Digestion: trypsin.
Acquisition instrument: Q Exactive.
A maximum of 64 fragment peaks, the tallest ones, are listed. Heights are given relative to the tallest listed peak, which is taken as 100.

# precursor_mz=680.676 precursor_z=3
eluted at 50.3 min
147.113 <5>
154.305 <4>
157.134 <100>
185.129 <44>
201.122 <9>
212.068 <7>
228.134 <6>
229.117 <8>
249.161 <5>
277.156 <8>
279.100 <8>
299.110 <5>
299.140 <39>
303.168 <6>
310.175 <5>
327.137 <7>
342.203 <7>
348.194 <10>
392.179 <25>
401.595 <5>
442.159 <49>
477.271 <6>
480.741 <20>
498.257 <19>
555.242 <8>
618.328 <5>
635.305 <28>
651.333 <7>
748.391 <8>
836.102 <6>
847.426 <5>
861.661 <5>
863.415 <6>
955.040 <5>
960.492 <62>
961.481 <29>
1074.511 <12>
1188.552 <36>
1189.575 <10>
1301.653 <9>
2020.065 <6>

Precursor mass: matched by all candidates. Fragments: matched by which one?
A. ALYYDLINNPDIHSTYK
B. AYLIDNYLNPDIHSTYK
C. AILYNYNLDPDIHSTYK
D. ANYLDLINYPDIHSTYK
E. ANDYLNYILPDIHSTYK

A, sequence ALYYDLINNPDIHSTYK. Compare the matched b and y ions: 14 for A, 10 for B, 9 for C, 8 for D and 8 for E.

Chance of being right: 0.99
Matched peaks: 147.11 = y1 | 310.18 = y2 | 498.26 = y4 | 635.31 = y5 | 748.39 = y6 | 863.42 = y7 | 960.49 = y8 | 480.74 = y8(2+) | 1074.51 = y9 | 1188.55 = y10 | 1301.65 = y11 | 651.33 = y11(2+) | 185.13 = b2 | 348.19 = b3 | 157.13 = a2 | 201.12 = int DL-CO | 228.13 = int IN | 229.12 = int DL | 249.16 = int LY-CO | 277.16 = int LY | 342.20 = int DLI | 392.18 = int YDL | 442.16 = int YYD | 555.24 = int LYYD